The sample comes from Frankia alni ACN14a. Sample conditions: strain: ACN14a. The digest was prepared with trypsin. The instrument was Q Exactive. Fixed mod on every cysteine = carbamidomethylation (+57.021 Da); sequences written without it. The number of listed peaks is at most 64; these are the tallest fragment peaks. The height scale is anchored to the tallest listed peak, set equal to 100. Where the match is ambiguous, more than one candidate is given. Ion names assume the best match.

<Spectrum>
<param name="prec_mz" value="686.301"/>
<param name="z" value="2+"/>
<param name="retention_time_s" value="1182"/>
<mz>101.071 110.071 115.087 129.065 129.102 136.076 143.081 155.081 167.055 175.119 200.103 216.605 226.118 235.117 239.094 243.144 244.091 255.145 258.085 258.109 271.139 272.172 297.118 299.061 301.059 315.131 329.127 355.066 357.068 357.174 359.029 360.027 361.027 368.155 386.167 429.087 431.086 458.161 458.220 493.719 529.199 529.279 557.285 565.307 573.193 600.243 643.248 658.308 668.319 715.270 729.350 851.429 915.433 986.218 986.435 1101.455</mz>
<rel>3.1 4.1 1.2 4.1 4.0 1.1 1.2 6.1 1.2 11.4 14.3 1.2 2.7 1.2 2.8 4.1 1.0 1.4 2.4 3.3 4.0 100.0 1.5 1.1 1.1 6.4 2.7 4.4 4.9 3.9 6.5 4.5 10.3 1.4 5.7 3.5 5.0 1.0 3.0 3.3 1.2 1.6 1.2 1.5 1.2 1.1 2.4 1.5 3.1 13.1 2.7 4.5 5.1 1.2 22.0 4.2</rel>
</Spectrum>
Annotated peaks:
272.172 y2
986.435 y9
200.103 b3
175.119 y1
315.131 internal GAAD
386.167 b5
1101.455 y10
243.144 a4
129.065 b2
271.139 b4
493.719 y9++
258.109 internal AAD
101.071 a2
329.127 internal PCA
729.350 y7
643.248 b7
529.279 y5
658.308 y6
368.155 b5-H2O
255.145 y2-NH3
115.087 internal AA-CO
143.081 internal AA
600.243 internal PCAEAA
Peptide call: AGAADPCAEAADPR
ID confidence: 0.99
Other possibilities: none
Chemical formula: C54H86N18O22S
Intensity explained: 65%
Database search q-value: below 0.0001
Source protein: Uroporphyrinogen decarboxylase (hemE, Q0RNY5)
Protein positions: 82-95
Taxon: Frankia alni
Precursor neutral mass: 1370.587 Da